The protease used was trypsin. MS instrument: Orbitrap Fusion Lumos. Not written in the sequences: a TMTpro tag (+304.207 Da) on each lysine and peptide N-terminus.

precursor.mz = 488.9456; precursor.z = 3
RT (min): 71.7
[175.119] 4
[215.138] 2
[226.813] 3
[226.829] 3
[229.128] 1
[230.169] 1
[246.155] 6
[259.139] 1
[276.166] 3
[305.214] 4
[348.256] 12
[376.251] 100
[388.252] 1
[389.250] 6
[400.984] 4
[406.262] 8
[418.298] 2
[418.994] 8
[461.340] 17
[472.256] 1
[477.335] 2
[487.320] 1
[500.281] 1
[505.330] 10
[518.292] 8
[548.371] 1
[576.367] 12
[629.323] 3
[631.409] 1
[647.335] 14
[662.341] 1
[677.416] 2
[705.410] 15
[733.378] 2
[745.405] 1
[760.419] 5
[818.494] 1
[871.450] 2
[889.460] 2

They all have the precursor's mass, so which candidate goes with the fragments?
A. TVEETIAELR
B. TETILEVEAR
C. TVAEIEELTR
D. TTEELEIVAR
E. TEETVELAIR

It's C: TVAEIEELTR. Number of matched b and y ions: 3 for A, 3 for B, 12 for C, 3 for D and 2 for E.

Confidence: 0.99
Interpreted peaks:
175.119: y1
276.166: y2
389.250: y3
518.292: y4
647.335: y5
760.419: y6
889.460: y7
406.262: b1
505.330: b2
576.367: b3
705.410: b4
818.494: b5
259.139: y2-17
500.281: y4-18
629.323: y5-18
871.450: y7-18
487.320: b2-18
477.335: a2
548.371: a3
677.416: a4
305.214: cleaved tag